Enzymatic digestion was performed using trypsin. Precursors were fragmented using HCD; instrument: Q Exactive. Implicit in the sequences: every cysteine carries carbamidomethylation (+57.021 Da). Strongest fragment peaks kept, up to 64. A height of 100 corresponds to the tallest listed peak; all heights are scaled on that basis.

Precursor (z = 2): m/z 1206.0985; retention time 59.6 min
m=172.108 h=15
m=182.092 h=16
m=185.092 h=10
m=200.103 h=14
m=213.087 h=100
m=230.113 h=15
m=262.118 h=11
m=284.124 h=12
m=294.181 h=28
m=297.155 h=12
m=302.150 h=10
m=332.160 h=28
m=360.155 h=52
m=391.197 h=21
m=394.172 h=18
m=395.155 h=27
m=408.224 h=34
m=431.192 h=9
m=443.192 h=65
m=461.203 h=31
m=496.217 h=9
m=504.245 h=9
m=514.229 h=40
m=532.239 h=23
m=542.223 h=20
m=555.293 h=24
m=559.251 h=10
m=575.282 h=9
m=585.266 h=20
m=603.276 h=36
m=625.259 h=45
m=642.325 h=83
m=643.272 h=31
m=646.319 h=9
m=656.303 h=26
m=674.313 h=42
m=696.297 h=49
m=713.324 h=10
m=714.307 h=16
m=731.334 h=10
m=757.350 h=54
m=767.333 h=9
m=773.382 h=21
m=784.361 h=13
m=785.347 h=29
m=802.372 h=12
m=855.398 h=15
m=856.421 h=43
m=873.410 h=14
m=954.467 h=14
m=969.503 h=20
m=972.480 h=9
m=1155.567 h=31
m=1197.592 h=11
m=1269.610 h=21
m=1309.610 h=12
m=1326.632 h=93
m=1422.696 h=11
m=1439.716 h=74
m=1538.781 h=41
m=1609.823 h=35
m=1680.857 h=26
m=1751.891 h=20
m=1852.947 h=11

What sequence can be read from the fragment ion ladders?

Neutral mass 2410.182 Da (precursor m/z 1206.0985, 2+).

Starting from water plus a proton (19.018), the y series reads from the C-terminus:
y2 294.181: +275.163 = possibly F + K (order not shown)
y3 408.224: +114.043 = N
y4 555.293: +147.069 = F
y5 642.325: +87.032 = S
y6 757.350: +115.025 = D
y7 856.421: +99.071 = V
y8 969.503: +113.082 = L/I
y ion 1155.567: +186.064 = possibly W, or A + D, or E + G (order not shown)
y ion 1269.610: +114.043 = N
y ion 1326.632: +57.022 = G
y ion 1439.716: +113.084 = L/I
y ion 1538.781: +99.065 = V
y ion 1609.823: +71.042 = A
y ion 1680.857: +71.034 = A
y ion 1751.891: +71.034 = A
y ion 1852.947: +101.056 = T
End of the y ladder to MH+: 558.24 = a gap, left open

b ions read from the N-terminal end; the starting point is a proton (1.007):
b2 200.103: +199.096 = possibly A + Q (order not shown)
b3 297.155: +97.052 = P
b5 559.251: +262.096 = possibly D + F, or M + M (order not shown)
b7 731.334: +172.083 = possibly A + T (order not shown)
b8 802.372: +71.038 = A
b9 873.410: +71.038 = A
b10 972.480: +99.070 = V

Putting the steps together: <gap 199.096>P<gap 262.096>TAAAVLGN<gap 186.064>LVDSFN<gap 275.163>. This is not a full sequence. Mass does not tell L from I, so L stands for either.

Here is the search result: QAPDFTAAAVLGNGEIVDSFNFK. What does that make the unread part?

- QA: calculated 199.096, observed 199.096
- DF: calculated 262.095, observed 262.096
- GE: calculated 186.064, observed 186.064
- FK: calculated 275.163, observed 275.163
Its calculated mass is 2410.180 Da, and the precursor gives 2410.182.

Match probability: 0.99
Ions assigned:
172.108,a(2)
182.092,b(2)-H2O
185.092,int(PD-CO)
200.103,b(2)
213.087,int(PD)
262.118,int(FN)
284.124,int(APD)
294.181,y(2)
297.155,b(3)
360.155,int(PDF)
391.197,y(3)-NH3
394.172,b(4)-H2O
395.155,b(4)-NH3
408.224,y(3)
431.192,int(APDF)
461.203,int(PDFT)
496.217,int(SFNF)
532.239,int(PDFTA)
542.223,b(5)-NH3
555.293,y(4)
559.251,b(5)
603.276,int(PDFTAA)
642.325,y(5)
643.272,b(6)-NH3
713.324,b(7)-H2O
714.307,b(7)-NH3
731.334,b(7)
757.350,y(6)
784.361,b(8)-H2O
785.347,b(8)-NH3
802.372,b(8)
855.398,b(9)-H2O
856.421,y(7)
873.410,b(9)
954.467,b(10)-H2O
969.503,y(8)
972.480,b(10)
1155.567,y(10)
1197.592,prec-NH3 2+
1269.610,y(11)
1309.610,y(12)-NH3
1326.632,y(12)
1422.696,y(13)-NH3
1439.716,y(13)
1538.781,y(14)
1609.823,y(15)
1680.857,y(16)
1751.891,y(17)
1852.947,y(18)